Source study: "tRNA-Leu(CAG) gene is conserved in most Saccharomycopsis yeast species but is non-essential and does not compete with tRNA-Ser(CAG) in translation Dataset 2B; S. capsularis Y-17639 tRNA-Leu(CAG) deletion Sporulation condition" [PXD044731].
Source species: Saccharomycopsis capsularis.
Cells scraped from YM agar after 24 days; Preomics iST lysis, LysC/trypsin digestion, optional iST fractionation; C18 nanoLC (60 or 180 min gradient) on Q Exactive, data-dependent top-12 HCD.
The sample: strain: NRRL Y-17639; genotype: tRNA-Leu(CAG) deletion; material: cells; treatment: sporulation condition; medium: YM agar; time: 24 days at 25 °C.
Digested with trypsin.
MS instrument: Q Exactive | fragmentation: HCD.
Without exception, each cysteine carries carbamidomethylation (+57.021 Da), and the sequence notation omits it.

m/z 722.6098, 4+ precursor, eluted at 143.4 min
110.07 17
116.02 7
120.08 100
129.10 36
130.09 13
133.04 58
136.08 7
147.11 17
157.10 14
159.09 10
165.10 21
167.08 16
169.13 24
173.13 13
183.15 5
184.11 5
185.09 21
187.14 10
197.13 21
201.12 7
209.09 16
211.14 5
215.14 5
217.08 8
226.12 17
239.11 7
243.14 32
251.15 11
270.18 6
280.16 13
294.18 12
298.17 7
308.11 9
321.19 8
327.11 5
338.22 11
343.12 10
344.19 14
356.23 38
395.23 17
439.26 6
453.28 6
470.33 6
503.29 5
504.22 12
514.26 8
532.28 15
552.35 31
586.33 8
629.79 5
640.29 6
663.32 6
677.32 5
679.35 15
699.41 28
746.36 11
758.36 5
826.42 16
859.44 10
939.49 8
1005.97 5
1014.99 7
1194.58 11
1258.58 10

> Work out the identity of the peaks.
147.11 y1 +K, 294.18 y2 +F, 395.23 y3 +T, 532.28 y4 +H, 679.35 y5 +F, 826.42 y6 +F, 1258.58 y10, 629.79 y10^2, 758.36 y13^2 +GSI, 1014.99 y18^2, 243.14 b2 +NK, 356.23 b3 +I, 453.28 b4 +P, 552.35 b5 +V, 699.41 b6 +F, 859.44 b7 +C, 129.10 y1-H2O, 130.09 y1-NH3, 1005.97 y18-H2O^2, 226.12 b2-NH3, 338.22 b3-H2O, 157.10 int(PS-CO), 167.08 int(PS-H2O), 169.13 int(PV-CO), 173.13 int(SL-CO), 183.15 int(IP-CO), 185.09 int(PS), 187.14 int(LT-CO), 197.13 int(PV), 201.12 int(SL), 211.14 int(IP), 215.14 int(LT), 217.08 int(TD), 239.11 int(HT), 280.16 int(PSL-H2O), 298.17 int(PSL), 308.11 int(FC), 344.19 int(PVF), 504.22 int(PVFC), 110.07 immonium H, 120.08 immonium F, 133.04 immonium C(cam)

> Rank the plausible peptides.
NKIPVFCPSLTDGSIGDM(ox)LFFHTFK
Match confidence: 0.99
Could also be: none in contention

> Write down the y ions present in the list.
y1, y2, y3, y4, y5, y6, y10, y13 and y18.

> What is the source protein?
Deoxyhypusine synthase (DASC09_044110, A0AAV5QRB1, Saccharomycopsis crataegensis), residues 242 to 266.